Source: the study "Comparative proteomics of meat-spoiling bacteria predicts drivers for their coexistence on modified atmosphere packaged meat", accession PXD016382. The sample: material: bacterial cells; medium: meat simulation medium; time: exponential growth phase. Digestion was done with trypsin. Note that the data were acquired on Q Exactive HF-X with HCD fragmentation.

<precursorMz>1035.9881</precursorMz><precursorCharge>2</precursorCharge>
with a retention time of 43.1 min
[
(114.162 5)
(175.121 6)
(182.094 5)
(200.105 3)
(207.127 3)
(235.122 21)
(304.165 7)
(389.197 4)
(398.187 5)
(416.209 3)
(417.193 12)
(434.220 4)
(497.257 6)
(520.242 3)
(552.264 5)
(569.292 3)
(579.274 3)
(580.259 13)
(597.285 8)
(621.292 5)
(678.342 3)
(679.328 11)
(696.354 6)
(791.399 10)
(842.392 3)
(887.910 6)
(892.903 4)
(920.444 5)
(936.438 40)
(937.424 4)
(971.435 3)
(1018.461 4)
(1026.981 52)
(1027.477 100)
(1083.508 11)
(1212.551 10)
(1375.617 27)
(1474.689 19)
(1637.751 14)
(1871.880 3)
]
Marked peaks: {"175.121": "y1 +R", "304.165": "y2 +E", "520.242": "y4 +SE", "621.292": "y5 +T", "791.399": "y7 +GL", "920.444": "y8 +E", "1083.508": "y9 +Y", "1212.551": "y10 +E", "1375.617": "y11 +Y", "1474.689": "y12 +V", "1637.751": "y13 +Y", "887.910": "y14^2 +H", "1871.880": "y15 +P", "936.438": "y15^2", "200.105": "b2 +QA", "434.220": "b4 +PH", "597.285": "b5 +Y", "696.354": "b6 +V", "182.094": "b2-H2O", "416.209": "b4-H2O", "417.193": "b4-NH3", "579.274": "b5-H2O", "580.259": "b5-NH3", "678.342": "b6-H2O", "679.328": "b6-NH3", "842.392": "b7-NH3", "971.435": "b8-NH3", "569.292": "a5", "1026.981": "prec-H2O^2", "1027.477": "prec-NH3^2", "207.127": "internal PH-CO", "235.122": "internal PH", "398.187": "internal PHY", "497.257": "internal PHYV"}
Peptide call: QAPHYVYEYEGLTSEER, probability 99%
Modified residues: none; Elemental formula: C92H131N23O32; Calculated monoisotopic mass: 2069.9330 Da; Precursor error: +13.8 ppm; Matched intensity: 95%; Bonds covered: 13 of 16; Measured neutral mass: 2069.962 Da; Order not fixed by the main ion series: Q1-A2, G11-L12, S14-E15